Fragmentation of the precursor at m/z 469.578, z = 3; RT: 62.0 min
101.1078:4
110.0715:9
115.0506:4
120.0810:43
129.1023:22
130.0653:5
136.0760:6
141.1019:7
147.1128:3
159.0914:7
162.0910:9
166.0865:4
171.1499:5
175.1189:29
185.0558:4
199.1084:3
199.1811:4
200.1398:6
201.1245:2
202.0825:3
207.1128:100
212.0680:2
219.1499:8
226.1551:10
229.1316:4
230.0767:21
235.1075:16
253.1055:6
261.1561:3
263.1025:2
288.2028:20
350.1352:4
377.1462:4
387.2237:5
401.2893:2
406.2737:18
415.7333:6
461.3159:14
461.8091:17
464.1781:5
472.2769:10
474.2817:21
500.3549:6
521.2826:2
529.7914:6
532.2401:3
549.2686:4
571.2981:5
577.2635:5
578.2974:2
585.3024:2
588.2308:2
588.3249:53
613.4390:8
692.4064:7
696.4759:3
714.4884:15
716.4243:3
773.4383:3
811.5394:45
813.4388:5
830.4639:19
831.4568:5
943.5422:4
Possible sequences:
* SFDNIK[+114.0429]NWIR (high)
Chemical formula: C63H95N19O18
Calculated monoisotopic mass: 1405.7102 Da
Matched intensity: 58%
Backbone bonds with an ion: 8 of 9
Source protein: Ras-related protein Rab-8B (Rab8b, P61028)
Measured neutral mass: 1405.712 Da
Assignments: y1 (175.12), y2 (288.20), y3 (474.28), y4 (588.32), y5 (830.46), y5^2 (415.73), y6 (943.54), y6^2 (472.28), b2 (235.11), b3 (350.14), b4 (464.18), b5 (577.26), y3-NH3^2 (229.13), y4-NH3 (571.30), y5-NH3 (813.44), y8-NH3^2 (578.30), a2 (207.11), a5 (549.27), int DN-CO (202.08), int DN (230.08), int FD (263.10), int FDN (377.15), int DNIK[+114.0429] (585.30), F immonium (120.08), W immonium (159.09)

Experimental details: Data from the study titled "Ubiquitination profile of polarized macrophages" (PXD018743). The sample derives from Mus musculus. Recorded for this sample: material: macrophages; treatment: lipopolysaccharide; extract: K-ε-GG ubiquitin remnant peptide enrichment. The protease used was trypsin. Measured on Q Exactive (HCD).